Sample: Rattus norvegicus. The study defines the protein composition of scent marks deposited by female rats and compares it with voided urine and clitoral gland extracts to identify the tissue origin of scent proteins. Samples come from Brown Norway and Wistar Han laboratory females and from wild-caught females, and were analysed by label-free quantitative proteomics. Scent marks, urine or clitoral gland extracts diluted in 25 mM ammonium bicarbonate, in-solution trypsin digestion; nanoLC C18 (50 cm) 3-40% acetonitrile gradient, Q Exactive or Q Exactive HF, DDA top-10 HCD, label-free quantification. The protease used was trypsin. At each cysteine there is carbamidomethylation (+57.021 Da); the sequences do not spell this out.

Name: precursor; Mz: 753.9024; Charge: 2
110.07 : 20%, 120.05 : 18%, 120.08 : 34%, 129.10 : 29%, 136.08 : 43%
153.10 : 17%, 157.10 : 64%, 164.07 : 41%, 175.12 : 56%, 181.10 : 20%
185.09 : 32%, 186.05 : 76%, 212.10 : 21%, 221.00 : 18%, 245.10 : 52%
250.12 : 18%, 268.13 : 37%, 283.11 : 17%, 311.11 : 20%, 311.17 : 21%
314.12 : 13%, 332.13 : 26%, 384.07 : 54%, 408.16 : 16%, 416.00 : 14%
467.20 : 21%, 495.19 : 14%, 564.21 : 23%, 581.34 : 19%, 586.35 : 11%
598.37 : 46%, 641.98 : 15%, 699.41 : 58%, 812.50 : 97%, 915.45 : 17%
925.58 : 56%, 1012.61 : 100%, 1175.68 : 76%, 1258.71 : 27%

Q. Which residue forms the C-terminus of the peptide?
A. R, arginine.

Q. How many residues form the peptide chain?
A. Its length is 13 residues.

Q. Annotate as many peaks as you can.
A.
175.12,y1
598.37,y5
699.41,y6
812.50,y7
925.58,y8
1012.61,y9
1175.68,y10
185.09,b2
332.13,b3
495.19,b4
581.34,y5-NH3
1258.71,y11-CH4SO
268.13,b3-CH4SO
314.12,b3-H2O
564.21,b5-H2O
157.10,a2
467.20,a4
212.10,int(PN)
245.10,int(PM(ox))
283.11,int(M(ox)Y-CO)
311.11,int(M(ox)Y)
311.17,int(PNV)
408.16,int(PM(ox)Y)
136.08,Imm-Y

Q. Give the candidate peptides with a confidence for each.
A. SPM(ox)YSIITPNVLR
How sure: almost certain

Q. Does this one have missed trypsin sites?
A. None were missed.

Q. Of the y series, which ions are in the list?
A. y1, y5, y6, y7, y8, y9 and y10.